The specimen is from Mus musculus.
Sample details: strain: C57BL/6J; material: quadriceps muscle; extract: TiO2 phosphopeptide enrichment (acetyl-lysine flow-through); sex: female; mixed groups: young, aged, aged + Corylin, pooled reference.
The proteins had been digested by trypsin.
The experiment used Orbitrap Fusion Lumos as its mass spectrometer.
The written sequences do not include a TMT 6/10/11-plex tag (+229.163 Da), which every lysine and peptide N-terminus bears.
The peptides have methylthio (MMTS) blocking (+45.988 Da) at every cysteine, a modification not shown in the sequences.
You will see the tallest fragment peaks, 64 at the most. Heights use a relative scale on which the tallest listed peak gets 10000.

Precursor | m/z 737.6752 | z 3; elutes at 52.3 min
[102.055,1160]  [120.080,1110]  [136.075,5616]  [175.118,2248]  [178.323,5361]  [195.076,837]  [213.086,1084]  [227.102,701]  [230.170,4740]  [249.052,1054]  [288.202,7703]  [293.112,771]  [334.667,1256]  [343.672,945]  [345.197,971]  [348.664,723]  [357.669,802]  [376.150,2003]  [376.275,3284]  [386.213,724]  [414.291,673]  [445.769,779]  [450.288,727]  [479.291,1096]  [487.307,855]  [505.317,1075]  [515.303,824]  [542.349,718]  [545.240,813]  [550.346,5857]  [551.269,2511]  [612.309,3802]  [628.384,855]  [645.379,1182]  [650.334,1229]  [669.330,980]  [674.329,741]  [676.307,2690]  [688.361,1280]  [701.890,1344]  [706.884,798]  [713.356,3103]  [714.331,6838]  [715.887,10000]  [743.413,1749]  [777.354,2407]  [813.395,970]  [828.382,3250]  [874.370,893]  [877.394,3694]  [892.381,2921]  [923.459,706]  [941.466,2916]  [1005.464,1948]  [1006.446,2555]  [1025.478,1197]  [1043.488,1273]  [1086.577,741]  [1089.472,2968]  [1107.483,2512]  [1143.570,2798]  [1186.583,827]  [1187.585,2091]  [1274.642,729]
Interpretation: SM[+15.9949]SYYETVLDTPEM[+15.9949]QR, confident, 99%
Mods: oxidation on M2 and oxidation on M14
Formula: C91[13C]4H148N21[15N]O34S2
Calculated monoisotopic mass: 2210.0074 Da
Share of listed intensity explained: 47%
Bond coverage: 10 of 15
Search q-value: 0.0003
Neutral mass: 2210.004 Da
Labelled peaks: [(102.055, "immonium E"), (136.075, "immonium Y"), (175.118, "y1"), (230.170, "cleaved tag"), (386.213, "y3-CH4SO"), (551.269, "b3"), (612.309, "y5-CH4SO"), (650.334, "b4-CH4SO"), (676.307, "y5"), (713.356, "y6-CH4SO"), (714.331, "b4"), (777.354, "y6"), (813.395, "b5-CH4SO"), (828.382, "y7-CH4SO"), (874.370, "y7-H2O"), (877.394, "b5"), (892.381, "y7"), (941.466, "y8-CH4SO"), (1005.464, "y8"), (1006.446, "b6"), (1043.488, "b7-CH4SO"), (1089.472, "b7-H2O"), (1107.483, "b7")]